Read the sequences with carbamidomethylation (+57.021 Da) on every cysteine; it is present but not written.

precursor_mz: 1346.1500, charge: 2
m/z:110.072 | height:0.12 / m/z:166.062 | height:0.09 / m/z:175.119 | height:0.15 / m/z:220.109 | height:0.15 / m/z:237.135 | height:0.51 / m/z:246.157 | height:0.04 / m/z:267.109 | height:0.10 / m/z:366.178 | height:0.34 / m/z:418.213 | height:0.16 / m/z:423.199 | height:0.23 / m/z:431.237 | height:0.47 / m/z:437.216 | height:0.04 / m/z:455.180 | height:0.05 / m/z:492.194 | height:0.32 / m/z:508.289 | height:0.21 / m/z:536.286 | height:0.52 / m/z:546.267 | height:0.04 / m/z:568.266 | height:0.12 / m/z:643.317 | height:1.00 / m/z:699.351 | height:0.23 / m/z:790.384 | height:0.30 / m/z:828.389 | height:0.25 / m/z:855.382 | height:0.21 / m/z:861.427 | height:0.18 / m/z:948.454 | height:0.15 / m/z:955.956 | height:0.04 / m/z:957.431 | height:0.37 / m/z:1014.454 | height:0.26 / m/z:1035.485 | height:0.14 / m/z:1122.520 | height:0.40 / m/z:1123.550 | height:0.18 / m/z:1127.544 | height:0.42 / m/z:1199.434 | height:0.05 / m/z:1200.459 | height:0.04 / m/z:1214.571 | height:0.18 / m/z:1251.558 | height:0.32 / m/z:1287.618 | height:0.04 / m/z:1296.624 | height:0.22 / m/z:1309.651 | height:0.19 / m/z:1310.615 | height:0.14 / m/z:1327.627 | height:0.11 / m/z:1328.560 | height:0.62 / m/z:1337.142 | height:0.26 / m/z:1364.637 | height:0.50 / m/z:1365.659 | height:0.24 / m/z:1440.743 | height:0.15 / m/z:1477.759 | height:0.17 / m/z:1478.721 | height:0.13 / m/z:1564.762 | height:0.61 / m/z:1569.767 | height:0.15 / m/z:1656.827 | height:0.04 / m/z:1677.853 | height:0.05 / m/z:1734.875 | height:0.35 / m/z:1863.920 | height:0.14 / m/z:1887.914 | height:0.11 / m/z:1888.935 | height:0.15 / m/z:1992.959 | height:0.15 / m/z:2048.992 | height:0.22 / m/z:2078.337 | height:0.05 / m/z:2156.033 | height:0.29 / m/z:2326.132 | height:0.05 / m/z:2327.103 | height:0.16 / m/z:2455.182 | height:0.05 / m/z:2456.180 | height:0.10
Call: VHEGIYEEGISILESSSAFPDNAAR (near certain)
Formula: C117H179N31O42; Share of listed intensity explained: 76%; Bond coverage: 23 of 24; Taxon: Homo sapiens; Order not fixed by the main ion series: N22-A23
Fragment ions: 175.119 (y1); 246.157 (y2); 431.237 (y4); 546.267 (y5); 643.317 (y6); 790.384 (y7); 861.427 (y8); 948.454 (y9); 1035.485 (y10); 1122.520 (y11); 1251.558 (y12); 1364.637 (y13); 1564.762 (y15); 1677.853 (y16); 1734.875 (y17); 1863.920 (y18); 1992.959 (y19); 2156.033 (y20); 2326.132 (y22); 2455.182 (y23); 1296.624 (y24²⁺); 237.135 (b2); 366.178 (b3); 423.199 (b4); 536.286 (b5); 699.351 (b6); 828.389 (b7); 957.431 (b8); 1014.454 (b9); 1127.544 (b10); 1214.571 (b11); 1440.743 (b13); 1569.767 (b14); 1656.827 (b15); 2048.992 (b19); 1287.618 (y24-H2O²⁺); 1309.651 (b12-H2O); 508.289 (a5); 1337.142 (precursor-H2O²⁺); 267.109 (internal HE); 437.216 (internal HEGI); 110.072 (imm H); 2456.180 (y23 isotope)

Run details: Organism(s): Homo sapiens. The fragmentation method was HCD.